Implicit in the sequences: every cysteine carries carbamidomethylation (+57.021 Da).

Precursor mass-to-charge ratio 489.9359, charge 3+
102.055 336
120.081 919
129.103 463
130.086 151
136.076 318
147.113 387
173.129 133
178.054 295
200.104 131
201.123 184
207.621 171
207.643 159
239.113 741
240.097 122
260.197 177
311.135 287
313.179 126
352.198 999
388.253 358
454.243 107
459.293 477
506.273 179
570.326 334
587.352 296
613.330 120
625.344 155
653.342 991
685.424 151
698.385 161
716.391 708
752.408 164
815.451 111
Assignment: YPVLKDVMDFIK (confidence 0.65)
Annotation: 147.113 is y1+, 260.197 is y2+, 653.342 is y5+, 752.408 is y6+, 716.391 is b6+, 815.451 is b7+, 129.103 is y1-H2O+, 130.086 is y1-NH3+, 698.385 is b6-H2O+, 120.081 is imm F, 136.076 is imm Y

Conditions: The sample originates from Homo sapiens. Conditions of this sample: material: cell-derived xenograft tumor; extract: HA-agarose immunoprecipitate, tryptic digest. The peptides result from digestion with trypsin. MS2 spectra: HCD, acquired on Q Exactive HF.